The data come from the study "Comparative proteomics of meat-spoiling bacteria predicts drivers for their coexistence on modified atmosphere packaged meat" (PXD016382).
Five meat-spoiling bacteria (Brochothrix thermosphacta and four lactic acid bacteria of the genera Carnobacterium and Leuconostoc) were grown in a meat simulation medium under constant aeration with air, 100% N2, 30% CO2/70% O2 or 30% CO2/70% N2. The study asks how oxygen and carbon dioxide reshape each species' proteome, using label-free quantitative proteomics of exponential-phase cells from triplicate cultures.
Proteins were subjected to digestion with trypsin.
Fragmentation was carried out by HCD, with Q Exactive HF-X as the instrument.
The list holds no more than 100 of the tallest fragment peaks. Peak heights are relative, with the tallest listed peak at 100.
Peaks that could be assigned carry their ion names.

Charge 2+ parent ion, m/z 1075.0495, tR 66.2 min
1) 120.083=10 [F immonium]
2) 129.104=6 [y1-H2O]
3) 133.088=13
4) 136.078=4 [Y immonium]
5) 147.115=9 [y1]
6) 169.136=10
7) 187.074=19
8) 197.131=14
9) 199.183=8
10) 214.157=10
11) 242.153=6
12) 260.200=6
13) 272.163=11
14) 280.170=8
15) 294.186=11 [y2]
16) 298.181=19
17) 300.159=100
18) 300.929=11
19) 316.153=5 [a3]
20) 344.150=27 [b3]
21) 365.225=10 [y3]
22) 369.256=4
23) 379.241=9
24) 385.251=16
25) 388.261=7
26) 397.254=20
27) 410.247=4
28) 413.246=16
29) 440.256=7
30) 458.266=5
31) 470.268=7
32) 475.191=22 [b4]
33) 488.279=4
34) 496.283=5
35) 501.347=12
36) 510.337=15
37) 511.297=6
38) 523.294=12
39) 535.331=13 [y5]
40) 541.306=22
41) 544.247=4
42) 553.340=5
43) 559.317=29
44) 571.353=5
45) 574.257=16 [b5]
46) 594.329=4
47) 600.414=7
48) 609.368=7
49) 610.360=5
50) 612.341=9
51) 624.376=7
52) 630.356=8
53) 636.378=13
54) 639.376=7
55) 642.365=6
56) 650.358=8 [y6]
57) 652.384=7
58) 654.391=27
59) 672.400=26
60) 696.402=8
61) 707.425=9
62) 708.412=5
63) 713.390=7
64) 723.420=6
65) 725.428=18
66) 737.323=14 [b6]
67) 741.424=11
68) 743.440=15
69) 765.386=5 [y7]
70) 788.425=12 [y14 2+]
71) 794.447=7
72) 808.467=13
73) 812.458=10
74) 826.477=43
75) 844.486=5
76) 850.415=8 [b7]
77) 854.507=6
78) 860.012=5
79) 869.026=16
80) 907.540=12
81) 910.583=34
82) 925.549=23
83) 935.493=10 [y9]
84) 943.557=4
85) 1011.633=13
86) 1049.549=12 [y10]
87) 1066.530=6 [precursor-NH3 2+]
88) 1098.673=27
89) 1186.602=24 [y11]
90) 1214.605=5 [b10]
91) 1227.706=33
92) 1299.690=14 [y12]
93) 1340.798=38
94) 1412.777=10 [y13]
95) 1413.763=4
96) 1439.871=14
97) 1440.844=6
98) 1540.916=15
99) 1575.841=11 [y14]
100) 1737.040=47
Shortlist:
* DDIMVYLIHNGLDDGLAFK | 99%
Modifications: none; Formula: C97H149N23O30S; Calculated monoisotopic mass: 2148.0561 Da; Bond coverage: 14 of 18; Neutral mass: 2148.084 Da; Residues whose order the peaks leave open: D1-I3, G11-L12, G15-L16